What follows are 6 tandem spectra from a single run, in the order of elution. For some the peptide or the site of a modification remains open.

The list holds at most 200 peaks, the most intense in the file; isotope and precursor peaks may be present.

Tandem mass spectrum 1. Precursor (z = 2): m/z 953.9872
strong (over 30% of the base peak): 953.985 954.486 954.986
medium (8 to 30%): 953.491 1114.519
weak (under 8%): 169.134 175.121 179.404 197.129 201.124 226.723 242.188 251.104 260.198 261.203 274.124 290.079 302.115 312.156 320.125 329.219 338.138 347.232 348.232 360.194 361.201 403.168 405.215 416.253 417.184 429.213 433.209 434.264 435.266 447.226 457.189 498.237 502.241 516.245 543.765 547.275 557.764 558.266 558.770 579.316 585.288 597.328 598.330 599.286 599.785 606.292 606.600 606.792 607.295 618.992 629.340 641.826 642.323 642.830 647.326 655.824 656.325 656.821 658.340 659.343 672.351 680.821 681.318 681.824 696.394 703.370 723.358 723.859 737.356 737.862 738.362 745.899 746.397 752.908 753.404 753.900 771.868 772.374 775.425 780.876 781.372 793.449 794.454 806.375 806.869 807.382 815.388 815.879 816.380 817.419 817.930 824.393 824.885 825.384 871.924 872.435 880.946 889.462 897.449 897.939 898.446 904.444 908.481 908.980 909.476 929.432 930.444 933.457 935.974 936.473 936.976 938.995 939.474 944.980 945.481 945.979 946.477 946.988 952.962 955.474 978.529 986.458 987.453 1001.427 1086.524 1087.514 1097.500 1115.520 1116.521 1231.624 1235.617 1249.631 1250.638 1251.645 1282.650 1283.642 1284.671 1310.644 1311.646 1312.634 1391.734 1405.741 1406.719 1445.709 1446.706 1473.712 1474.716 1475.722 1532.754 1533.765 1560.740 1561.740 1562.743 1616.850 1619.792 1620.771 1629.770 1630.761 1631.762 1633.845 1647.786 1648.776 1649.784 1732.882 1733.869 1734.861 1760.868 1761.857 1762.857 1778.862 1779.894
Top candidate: IC[Carbamidomethyl]EVRPC[Propionamide]GQPVYSSLK 75%
Interpreted peaks: 169.13 -> int. PV-28, 197.13 -> int. PV, 201.12 -> int. SL, 242.19 -> y2-18, 251.10 -> int. YS, 260.20 -> y2, 261.20 -> y2 M+1, 274.12 -> b2, 320.13 -> int. YSS-18, 329.22 -> y3-18, 338.14 -> int. YSS, 347.23 -> y3, 348.23 -> y3 M+1, 360.19 -> int. PVY, 361.20 -> int. PVY M+1, 403.17 -> b3, 416.25 -> y4-18, 434.26 -> y4, 435.27 -> y4 M+1, 447.23 -> int. PVYS, 457.19 -> int. PC[Propionamide]GQ, 502.24 -> b4, 557.76 -> b9^2+, 558.27 -> b9^2+ M+1, 558.77 -> b9^2+ M+2, 579.32 -> y5-18, 597.33 -> y5, 598.33 -> y5 M+1, 606.29 -> b10^2+, 606.79 -> b10^2+ M+1, 607.30 -> b10^2+ M+2, 655.82 -> b11^2+, 656.33 -> b11^2+ M+1, 656.82 -> b11^2+ M+2, 658.34 -> b5, 659.34 -> b5 M+1, 696.39 -> y6, 703.37 -> y12^2+, 737.36 -> b12^2+, 737.86 -> b12^2+ M+1, 738.36 -> b12^2+ M+2, 752.91 -> y13^2+, 753.40 -> y13^2+ M+1, 753.90 -> y13^2+ M+2, 771.87 -> b13-18^2+, 772.37 -> b13-18^2+ M+1, 780.88 -> b13^2+, 781.37 -> b13^2+ M+1, 793.45 -> y7, 794.45 -> y7 M+1, 815.39 -> b14-18^2+, 815.88 -> b14-17^2+, 816.38 -> b14-17^2+ M+1, 817.42 -> y14^2+, 824.39 -> b14^2+, 871.92 -> b15-18^2+, 897.45 -> y15^2+, 929.43 -> b7, 944.98 -> parent-18^2+, 945.48 -> parent-18^2+ M+1, 945.98 -> parent-18^2+ M+2, 946.48 -> parent-18^2+ M+3, 953.99 -> parent^2+, 954.49 -> parent^2+ M+1, 954.99 -> parent^2+ M+2, 978.53 -> y9, 986.46 -> b8, 987.45 -> b8 M+1, 1086.52 -> a9, 1097.50 -> b9-17, 1114.52 -> b9, 1115.52 -> b9 M+1, 1116.52 -> b9 M+2, 1231.62 -> y11-18, 1249.63 -> y11, 1250.64 -> y11 M+1, 1251.65 -> y11 M+2, 1282.65 -> a11, 1283.64 -> a11 M+1, 1310.64 -> b11, 1311.65 -> b11 M+1, 1405.74 -> y12, 1445.71 -> a12, 1446.71 -> a12 M+1, 1473.71 -> b12, 1474.72 -> b12 M+1, 1475.72 -> b12 M+2, 1532.75 -> a13, 1533.77 -> a13 M+1, 1560.74 -> b13, 1561.74 -> b13 M+1, 1562.74 -> b13 M+2, 1629.77 -> b14-18, 1630.76 -> b14-17, 1631.76 -> b14-17 M+1, 1633.85 -> y14, 1647.79 -> b14, 1648.78 -> b14 M+1, 1649.78 -> b14 M+2, 1760.87 -> b15, 1761.86 -> b15 M+1, 1762.86 -> b15 M+2

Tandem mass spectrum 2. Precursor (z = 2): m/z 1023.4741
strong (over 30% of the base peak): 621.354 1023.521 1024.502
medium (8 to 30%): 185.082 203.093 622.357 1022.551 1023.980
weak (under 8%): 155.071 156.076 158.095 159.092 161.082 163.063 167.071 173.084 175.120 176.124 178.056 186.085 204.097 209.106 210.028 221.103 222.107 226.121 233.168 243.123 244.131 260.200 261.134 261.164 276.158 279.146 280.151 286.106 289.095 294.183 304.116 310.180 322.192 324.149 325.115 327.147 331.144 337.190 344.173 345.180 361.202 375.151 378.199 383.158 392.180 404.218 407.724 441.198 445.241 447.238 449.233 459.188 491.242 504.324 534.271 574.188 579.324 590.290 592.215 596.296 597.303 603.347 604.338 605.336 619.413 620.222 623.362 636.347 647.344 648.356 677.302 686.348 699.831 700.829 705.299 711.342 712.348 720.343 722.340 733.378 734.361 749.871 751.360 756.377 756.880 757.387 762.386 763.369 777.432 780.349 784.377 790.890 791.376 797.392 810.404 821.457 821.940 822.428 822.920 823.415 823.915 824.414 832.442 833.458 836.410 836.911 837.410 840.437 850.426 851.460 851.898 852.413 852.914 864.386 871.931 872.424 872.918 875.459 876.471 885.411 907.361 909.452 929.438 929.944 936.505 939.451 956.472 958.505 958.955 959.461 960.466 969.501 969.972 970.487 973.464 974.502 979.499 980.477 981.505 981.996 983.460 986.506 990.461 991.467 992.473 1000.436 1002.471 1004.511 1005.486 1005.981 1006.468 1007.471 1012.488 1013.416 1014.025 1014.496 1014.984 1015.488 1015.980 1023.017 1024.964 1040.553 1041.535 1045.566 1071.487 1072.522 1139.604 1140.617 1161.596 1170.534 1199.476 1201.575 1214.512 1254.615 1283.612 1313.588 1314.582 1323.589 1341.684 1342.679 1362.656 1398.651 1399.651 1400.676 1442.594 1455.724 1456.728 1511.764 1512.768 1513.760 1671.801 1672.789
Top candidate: TSDAC[Carbamidomethyl]GLSDVAHVESLQEK 85%
Elemental formula: C83H136N24O34S
Precursor mass error: -1.7 ppm
Matched intensity: 6%
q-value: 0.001
Protein match: COUP transcription factor 2 (NR2F2, P24468)
Residues: 322-340
Peptide ends: one end was not made by the enzyme
Interpreted peaks: 276.16 -> y2, 286.11 -> b3-18, 304.12 -> b3, 375.15 -> b4, 404.22 -> y3, 574.19 -> b6-18, 592.22 -> b6, 604.34 -> y5, 605.34 -> y5 M+1, 677.30 -> a7, 705.30 -> b7, 733.38 -> y6, 832.44 -> y7, 836.41 -> y15^2+, 836.91 -> y15^2+ M+1, 837.41 -> y15^2+ M+2, 871.93 -> y16^2+, 907.36 -> b9, 929.44 -> y17^2+, 929.94 -> y17^2+ M+1, 969.50 -> y8, 1014.50 -> parent-18^2+, 1014.98 -> parent-17^2+, 1015.49 -> parent-17^2+ M+1, 1040.55 -> y9, 1139.60 -> y10, 1140.62 -> y10 M+1, 1214.51 -> b12, 1313.59 -> b13, 1314.58 -> b13 M+1, 1341.68 -> y12, 1342.68 -> y12 M+1, 1511.76 -> y14, 1512.77 -> y14 M+1, 1513.76 -> y14 M+2, 1671.80 -> y15

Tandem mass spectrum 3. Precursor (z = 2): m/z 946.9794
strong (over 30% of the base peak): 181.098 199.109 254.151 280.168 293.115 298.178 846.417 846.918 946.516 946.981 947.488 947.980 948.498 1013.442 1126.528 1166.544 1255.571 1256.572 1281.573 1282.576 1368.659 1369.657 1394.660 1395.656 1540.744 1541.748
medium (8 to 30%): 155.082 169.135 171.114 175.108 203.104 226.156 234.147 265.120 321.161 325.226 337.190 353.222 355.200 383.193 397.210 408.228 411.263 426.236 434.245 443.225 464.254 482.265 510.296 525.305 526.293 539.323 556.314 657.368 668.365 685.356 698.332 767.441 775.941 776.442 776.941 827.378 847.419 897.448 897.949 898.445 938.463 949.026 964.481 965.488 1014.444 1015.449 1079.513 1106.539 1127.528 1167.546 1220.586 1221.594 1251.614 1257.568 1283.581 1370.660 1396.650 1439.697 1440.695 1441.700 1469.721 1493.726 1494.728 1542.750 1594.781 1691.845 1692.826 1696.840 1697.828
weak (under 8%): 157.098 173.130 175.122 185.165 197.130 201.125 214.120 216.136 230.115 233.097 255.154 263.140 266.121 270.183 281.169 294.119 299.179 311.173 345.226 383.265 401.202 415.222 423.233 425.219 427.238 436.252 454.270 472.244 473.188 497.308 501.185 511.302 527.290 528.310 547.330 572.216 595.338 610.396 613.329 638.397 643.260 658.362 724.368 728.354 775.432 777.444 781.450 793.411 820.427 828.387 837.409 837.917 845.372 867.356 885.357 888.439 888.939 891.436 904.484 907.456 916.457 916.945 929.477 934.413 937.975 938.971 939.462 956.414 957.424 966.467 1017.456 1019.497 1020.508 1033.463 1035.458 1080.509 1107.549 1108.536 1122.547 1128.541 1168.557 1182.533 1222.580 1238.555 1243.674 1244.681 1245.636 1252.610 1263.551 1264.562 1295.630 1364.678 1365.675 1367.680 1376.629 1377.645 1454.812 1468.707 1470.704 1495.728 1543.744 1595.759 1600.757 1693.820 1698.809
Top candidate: VPGVTAIELGEETC[Propionamide]TFR 70%
Interpreted peaks: 169.14 -> a2, 175.12 -> y1, 197.13 -> b2, 226.16 -> a3, 254.15 -> b3, 255.15 -> b3 M+1, 325.23 -> a4, 353.22 -> b4, 355.20 -> int. PGVT, 415.22 -> int. TAIE, 423.23 -> y3, 426.24 -> int. PGVTA, 427.24 -> int. PGVTA M+1, 454.27 -> b5, 525.31 -> b6, 539.32 -> int. PGVTAI, 610.40 -> a7, 638.40 -> b7, 698.33 -> y5, 767.44 -> b8, 827.38 -> y6, 828.39 -> y6 M+1, 888.44 -> y16-18^2+, 888.94 -> y16-18^2+ M+1, 897.45 -> y16^2+, 897.95 -> y16^2+ M+1, 898.45 -> y16^2+ M+2, 937.98 -> parent-18^2+, 938.46 -> parent-17^2+, 938.97 -> parent-17^2+ M+1, 946.98 -> parent^2+, 947.49 -> parent^2+ M+1, 956.41 -> y7, 957.42 -> y7 M+1, 1013.44 -> y8, 1014.44 -> y8 M+1, 1015.45 -> y8 M+2, 1126.53 -> y9, 1127.53 -> y9 M+1, 1128.54 -> y9 M+2, 1238.56 -> y10-17, 1255.57 -> y10, 1256.57 -> y10 M+1, 1257.57 -> y10 M+2, 1368.66 -> y11, 1369.66 -> y11 M+1, 1370.66 -> y11 M+2, 1439.70 -> y12, 1440.70 -> y12 M+1, 1441.70 -> y12 M+2, 1540.74 -> y13, 1541.75 -> y13 M+1, 1542.75 -> y13 M+2, 1543.74 -> y13 M+3, 1696.84 -> y15

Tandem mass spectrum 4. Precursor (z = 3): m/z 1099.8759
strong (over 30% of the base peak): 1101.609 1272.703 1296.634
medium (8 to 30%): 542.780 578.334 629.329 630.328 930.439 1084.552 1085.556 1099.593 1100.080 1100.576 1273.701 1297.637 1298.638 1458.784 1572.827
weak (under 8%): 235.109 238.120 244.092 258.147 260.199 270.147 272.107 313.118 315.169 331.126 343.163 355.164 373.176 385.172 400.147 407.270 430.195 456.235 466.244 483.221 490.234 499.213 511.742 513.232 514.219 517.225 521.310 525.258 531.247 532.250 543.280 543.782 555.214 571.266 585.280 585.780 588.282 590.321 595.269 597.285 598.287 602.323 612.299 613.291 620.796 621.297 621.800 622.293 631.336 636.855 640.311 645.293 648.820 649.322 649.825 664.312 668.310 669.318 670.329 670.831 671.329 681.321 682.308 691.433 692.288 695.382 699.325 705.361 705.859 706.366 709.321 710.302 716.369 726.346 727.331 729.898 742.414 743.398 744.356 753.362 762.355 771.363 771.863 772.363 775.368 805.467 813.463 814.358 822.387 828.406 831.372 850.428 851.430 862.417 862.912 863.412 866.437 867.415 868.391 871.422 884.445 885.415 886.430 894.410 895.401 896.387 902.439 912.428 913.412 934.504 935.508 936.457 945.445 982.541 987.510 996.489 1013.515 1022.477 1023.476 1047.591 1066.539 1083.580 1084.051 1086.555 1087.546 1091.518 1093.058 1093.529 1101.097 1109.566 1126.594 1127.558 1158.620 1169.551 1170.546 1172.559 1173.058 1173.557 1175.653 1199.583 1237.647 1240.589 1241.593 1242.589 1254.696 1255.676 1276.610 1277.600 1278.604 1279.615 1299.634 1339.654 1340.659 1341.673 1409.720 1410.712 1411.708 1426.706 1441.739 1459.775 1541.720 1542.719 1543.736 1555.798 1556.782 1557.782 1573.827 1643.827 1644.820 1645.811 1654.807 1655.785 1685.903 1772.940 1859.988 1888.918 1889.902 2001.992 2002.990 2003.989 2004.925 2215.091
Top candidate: SQIHMPGVGDFAVSDISFLPDPC[Propionamide]ALPEQQK 75%
Interpreted peaks: 258.15 -> y2-17, 315.17 -> y5^2+, 355.16 -> int. PEQ, 373.18 -> int. AVSD, 466.24 -> b4, 483.22 -> int. PEQQ, 511.74 -> b10^2+, 542.78 -> y9^2+, 543.28 -> y9^2+ M+1, 543.78 -> y9^2+ M+2, 585.28 -> b11^2+, 585.78 -> b11^2+ M+1, 597.29 -> b5, 598.29 -> b5 M+1, 612.30 -> y5-17, 620.80 -> b12^2+, 621.30 -> b12^2+ M+1, 621.80 -> b12^2+ M+2, 629.33 -> y5, 630.33 -> y5 M+1, 631.34 -> y5 M+2, 640.31 -> y11-17^2+, 648.82 -> y11^2+, 649.32 -> y11^2+ M+1, 649.83 -> y11^2+ M+2, 668.31 -> int. PDPC[Propionamide]AL, 669.32 -> int. PDPC[Propionamide]AL M+1, 670.33 -> b13^2+, 670.83 -> b13^2+ M+1, 671.33 -> b13^2+ M+2, 705.36 -> y12^2+, 705.86 -> y12^2+ M+1, 706.37 -> y12^2+ M+2, 742.41 -> y6, 762.36 -> b15-18^2+, 771.36 -> b15^2+, 771.86 -> b15^2+ M+1, 772.36 -> b15^2+ M+2, 813.46 -> y7, 850.43 -> b8, 851.43 -> b8 M+1, 862.42 -> b17-18^2+, 862.91 -> b17-18^2+ M+1, 863.41 -> b17-18^2+ M+2, 871.42 -> b17^2+, 936.46 -> y16^2+, 987.51 -> y8, 1022.48 -> b10, 1023.48 -> b10 M+1, 1066.54 -> y9-18, 1084.55 -> y9, 1085.56 -> y9 M+1, 1086.56 -> y9 M+2, 1169.55 -> b11, 1170.55 -> b11 M+1, 1199.58 -> y10, 1240.59 -> b12, 1241.59 -> b12 M+1, 1242.59 -> b12 M+2, 1278.60 -> b24^2+, 1279.62 -> y11-17, 1296.63 -> y11, 1297.64 -> y11 M+1, 1298.64 -> y11 M+2, 1299.63 -> y11 M+3, 1339.65 -> b13, 1340.66 -> b13 M+1, 1341.67 -> b13 M+2, 1409.72 -> y12, 1410.71 -> y12 M+1, 1411.71 -> y12 M+2, 1426.71 -> b14, 1541.72 -> b15, 1542.72 -> b15 M+1, 1543.74 -> b15 M+2, 1556.78 -> y13, 1557.78 -> y13 M+1, 1643.83 -> y14, 1644.82 -> y14 M+1, 1645.81 -> y14 M+2, 1654.81 -> b16, 1888.92 -> b18, 2001.99 -> b19, 2002.99 -> b19 M+1, 2003.99 -> b19 M+2

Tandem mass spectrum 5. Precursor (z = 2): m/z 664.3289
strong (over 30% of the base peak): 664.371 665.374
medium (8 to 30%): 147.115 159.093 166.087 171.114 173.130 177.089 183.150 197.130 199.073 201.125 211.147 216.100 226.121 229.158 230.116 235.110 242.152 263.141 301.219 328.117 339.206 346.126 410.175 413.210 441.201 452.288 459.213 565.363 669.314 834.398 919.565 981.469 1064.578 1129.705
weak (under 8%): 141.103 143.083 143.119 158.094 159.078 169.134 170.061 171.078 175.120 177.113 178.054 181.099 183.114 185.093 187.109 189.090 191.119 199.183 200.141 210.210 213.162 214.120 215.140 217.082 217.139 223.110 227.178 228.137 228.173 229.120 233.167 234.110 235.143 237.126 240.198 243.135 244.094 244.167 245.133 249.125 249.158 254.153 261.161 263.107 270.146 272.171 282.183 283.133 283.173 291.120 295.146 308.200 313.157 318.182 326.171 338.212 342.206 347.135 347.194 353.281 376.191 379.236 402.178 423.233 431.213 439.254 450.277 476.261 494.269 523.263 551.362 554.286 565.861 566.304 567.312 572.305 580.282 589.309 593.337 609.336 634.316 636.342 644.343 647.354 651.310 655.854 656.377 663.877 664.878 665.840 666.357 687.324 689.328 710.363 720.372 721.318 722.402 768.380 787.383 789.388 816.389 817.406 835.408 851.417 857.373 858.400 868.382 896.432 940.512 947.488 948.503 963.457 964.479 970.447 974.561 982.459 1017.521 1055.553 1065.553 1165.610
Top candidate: ESEIIDFFLGAS 99%
Elemental formula: C61H90N12O21
Precursor mass error: +6.7 ppm
Matched intensity: 21%
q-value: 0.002
Protein match: Small ribosomal subunit protein uS5 (RPS2, P15880)
Residues: 90-101
Peptide ends: one end was not made by the enzyme
Interpreted peaks: 159.08 -> y2-18, 177.09 -> y2, 189.09 -> a2, 199.07 -> b2-18, 216.10 -> y3-18, 217.08 -> b2, 234.11 -> y3, 242.15 -> int. LGA, 318.18 -> int. FLG, 328.12 -> b3-18, 342.21 -> int. IID, 346.13 -> b3, 347.19 -> y4, 376.19 -> int. IDF, 410.18 -> int. DFF, 441.20 -> b4-18, 459.21 -> b4, 476.26 -> y5-18, 494.27 -> y5, 523.26 -> int. IDFF, 554.29 -> b5-18, 572.31 -> b5, 669.31 -> b6-18, 687.32 -> b6, 816.39 -> b7-18, 834.40 -> b7, 835.41 -> b7 M+1, 963.46 -> b8-18, 981.47 -> b8

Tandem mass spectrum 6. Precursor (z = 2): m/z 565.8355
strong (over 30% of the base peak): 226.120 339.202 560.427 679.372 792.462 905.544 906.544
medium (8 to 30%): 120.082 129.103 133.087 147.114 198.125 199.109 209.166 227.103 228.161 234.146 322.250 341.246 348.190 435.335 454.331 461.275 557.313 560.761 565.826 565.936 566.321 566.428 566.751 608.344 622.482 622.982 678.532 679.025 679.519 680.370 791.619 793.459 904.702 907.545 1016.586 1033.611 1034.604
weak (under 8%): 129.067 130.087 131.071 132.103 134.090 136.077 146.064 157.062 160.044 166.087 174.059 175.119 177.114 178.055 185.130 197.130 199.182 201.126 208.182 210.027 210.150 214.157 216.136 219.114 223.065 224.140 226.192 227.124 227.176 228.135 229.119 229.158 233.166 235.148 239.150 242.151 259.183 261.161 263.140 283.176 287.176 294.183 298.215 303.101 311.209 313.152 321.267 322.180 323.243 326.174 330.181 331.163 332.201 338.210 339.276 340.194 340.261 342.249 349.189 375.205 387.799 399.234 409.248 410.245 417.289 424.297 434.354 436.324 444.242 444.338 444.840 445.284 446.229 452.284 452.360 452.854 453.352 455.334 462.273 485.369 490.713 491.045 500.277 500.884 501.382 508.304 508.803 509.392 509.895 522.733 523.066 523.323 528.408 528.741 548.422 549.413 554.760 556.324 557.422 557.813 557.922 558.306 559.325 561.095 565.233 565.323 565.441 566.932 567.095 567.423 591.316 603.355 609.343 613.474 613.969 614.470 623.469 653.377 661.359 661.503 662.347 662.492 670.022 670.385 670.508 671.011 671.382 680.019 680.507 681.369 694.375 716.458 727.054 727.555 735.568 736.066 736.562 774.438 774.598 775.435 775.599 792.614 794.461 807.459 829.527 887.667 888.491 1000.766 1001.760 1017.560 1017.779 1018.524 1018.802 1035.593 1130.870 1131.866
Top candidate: PQIIAFLNSK 99%
Elemental formula: C53H87N13O14
Precursor mass error: +6.1 ppm
Matched intensity: 46%
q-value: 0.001
Protein match: E3 UFM1-protein ligase 1 (UFL1, O94874)
Residues: 710-719
Peptide ends: one end was not made by the enzyme
Interpreted peaks: 120.08 -> immonium F, 129.10 -> y1-18, 130.09 -> y1-17, 147.11 -> y1, 185.13 -> int. IA, 198.13 -> a2, 199.18 -> int. II-28, 214.16 -> int. QI-28, 216.14 -> y2-18, 219.11 -> int. AF, 226.12 -> b2, 227.12 -> b2 M+1, 227.18 -> int. II, 228.14 -> int. LN, 233.17 -> int. FL-28, 234.15 -> y2, 235.15 -> y2 M+1, 242.15 -> int. QI, 261.16 -> int. FL, 298.22 -> int. IIA, 311.21 -> a3, 322.18 -> b3-17, 330.18 -> y3-18, 331.16 -> y3-17, 332.20 -> int. IAF, 339.20 -> b3, 340.19 -> y6^2+, 348.19 -> y3, 375.21 -> int. FLN, 424.30 -> a4, 444.24 -> y4-17, 445.28 -> int. IIAF, 452.28 -> b4, 461.28 -> y4, 508.30 -> y9-18^2+, 508.80 -> y9-18^2+ M+1, 523.32 -> b5, 557.31 -> parent-17^2+, 557.81 -> parent-17^2+ M+1, 591.32 -> y5-17, 608.34 -> y5, 609.34 -> y5 M+1, 653.38 -> b6-17, 661.36 -> y6-18, 662.35 -> y6-17, 670.39 -> b6, 671.38 -> b6 M+1, 679.37 -> y6, 680.37 -> y6 M+1, 681.37 -> y6 M+2, 775.44 -> y7-17, 792.46 -> y7, 793.46 -> y7 M+1, 794.46 -> y7 M+2, 905.54 -> y8, 906.54 -> y8 M+1, 907.55 -> y8 M+2, 1016.59 -> y9-17, 1033.61 -> y9

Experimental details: Sample organism: Homo sapiens. The study seeks binding partners of UFL1 in breast cancer cells. Flag-tagged UFL1 was pulled down from MG132-treated MDA-MB-231 cells and co-precipitated proteins identified by mass spectrometry. Anti-Flag magnetic bead immunoprecipitation from NETN lysates, SDS-PAGE, Coomassie-stained lanes excised, in-gel trypsin digestion, peptides in 0.5% formic acid; nanoLC (EASY-nLC 1000) on Q Exactive Plus. Sample conditions: strain: MDA-MB-231; material: cells; genotype: stable expression of Flag-UFL1; treatment: MG132; anti-Flag pull-down of Flag-UFL1; time: 6 h MG132; extract: anti-Flag immunoprecipitate, in-gel tryptic digest. The proteins were cleaved with trypsin. Fragmentation type: HCD.